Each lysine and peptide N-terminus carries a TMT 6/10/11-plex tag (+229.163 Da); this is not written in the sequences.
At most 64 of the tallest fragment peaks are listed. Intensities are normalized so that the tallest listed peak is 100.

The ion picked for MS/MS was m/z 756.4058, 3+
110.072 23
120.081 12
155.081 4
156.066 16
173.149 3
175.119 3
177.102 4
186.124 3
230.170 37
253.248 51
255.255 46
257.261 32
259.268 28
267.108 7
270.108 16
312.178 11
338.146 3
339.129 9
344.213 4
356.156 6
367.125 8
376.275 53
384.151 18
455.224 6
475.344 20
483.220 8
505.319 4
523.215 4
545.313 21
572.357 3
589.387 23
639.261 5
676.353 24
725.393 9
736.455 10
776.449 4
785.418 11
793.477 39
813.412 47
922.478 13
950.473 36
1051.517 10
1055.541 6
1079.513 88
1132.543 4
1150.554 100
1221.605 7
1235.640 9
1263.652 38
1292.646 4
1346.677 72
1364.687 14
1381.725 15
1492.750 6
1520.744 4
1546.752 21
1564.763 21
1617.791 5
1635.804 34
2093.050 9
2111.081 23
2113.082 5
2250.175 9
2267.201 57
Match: not identified
Neutral mass: 2266.196 Da

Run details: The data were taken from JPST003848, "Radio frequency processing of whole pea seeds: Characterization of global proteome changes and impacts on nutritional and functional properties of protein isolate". The sample material stems from Lathyrus oleraceus subsp. oleraceus. Sample conditions: material: seed protein isolate. Proteins were cut into peptides with trypsin. For these measurements the instrument was Q Exactive.